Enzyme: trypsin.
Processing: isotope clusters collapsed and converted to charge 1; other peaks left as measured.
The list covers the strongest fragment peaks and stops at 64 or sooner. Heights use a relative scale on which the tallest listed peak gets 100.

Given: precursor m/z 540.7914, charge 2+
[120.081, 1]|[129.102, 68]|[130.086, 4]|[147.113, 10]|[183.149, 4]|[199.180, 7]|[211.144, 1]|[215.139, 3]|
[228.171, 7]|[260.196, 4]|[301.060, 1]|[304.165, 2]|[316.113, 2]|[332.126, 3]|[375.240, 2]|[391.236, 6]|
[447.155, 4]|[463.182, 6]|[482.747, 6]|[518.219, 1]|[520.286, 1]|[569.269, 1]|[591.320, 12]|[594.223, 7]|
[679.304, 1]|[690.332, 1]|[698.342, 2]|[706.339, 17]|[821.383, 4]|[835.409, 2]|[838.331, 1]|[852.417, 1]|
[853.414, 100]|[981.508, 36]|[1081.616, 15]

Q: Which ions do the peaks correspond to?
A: 147.113 -> y1 +K, 260.196 -> y2 +I, 391.236 -> y3 +M, 520.286 -> y4 +E, 591.320 -> y5 +A, 706.339 -> y6 +D, 853.414 -> y7 +F, 981.508 -> y8 +K, 228.171 -> b2 +VK, 375.240 -> b3 +F, 821.383 -> b7, 129.102 -> y1-H2O, 130.086 -> y1-NH3, 835.409 -> y7-H2O, 482.747 -> y8-NH3^2, 211.144 -> b2-NH3, 316.113 -> int DAE, 332.126 -> int AEM, 447.155 -> int DAEM, 463.182 -> int FDAE, 120.081 -> imm F

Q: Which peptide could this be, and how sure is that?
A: VKFDAEMIK (confidence 0.99)

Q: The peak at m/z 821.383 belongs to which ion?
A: Peak at m/z 821.383, assigned b7: the first 7 residues (VKFDAEM), charge 1+.